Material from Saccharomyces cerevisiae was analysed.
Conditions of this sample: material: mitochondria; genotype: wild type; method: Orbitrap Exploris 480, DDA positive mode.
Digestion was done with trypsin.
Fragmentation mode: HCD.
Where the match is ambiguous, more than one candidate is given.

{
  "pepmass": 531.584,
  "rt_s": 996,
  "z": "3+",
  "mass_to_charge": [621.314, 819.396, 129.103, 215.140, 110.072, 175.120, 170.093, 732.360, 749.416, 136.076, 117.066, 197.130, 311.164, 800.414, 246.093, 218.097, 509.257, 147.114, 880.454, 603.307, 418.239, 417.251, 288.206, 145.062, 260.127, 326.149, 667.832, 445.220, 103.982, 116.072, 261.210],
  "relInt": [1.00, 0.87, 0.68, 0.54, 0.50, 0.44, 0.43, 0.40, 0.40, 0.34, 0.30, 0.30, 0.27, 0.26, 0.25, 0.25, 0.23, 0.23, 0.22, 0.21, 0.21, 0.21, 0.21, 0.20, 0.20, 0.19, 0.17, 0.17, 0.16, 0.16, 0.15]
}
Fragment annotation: 175.120 is y1 +R; 621.314 is y4 +PWY; 311.164 is y4^2+; 749.416 is y5 +K; 880.454 is y6 +M; 509.257 is y7^2+ +H; 603.307 is y9^2+ +ST; 667.832 is y10^2+ +E; 145.062 is b2 +GS; 117.066 is a2; 326.149 is STH internal; 110.072 is imm H; 136.076 is imm Y
Candidate: GSNESTHMKPWYR [99%]
Modifications: none | Formula: C69H101N21O21S | Theoretical neutral mass: 1591.7202 Da | Explained intensity: 44% | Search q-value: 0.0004 | Species: Saccharomyces cerevisiae | Precursor neutral mass: 1591.730 Da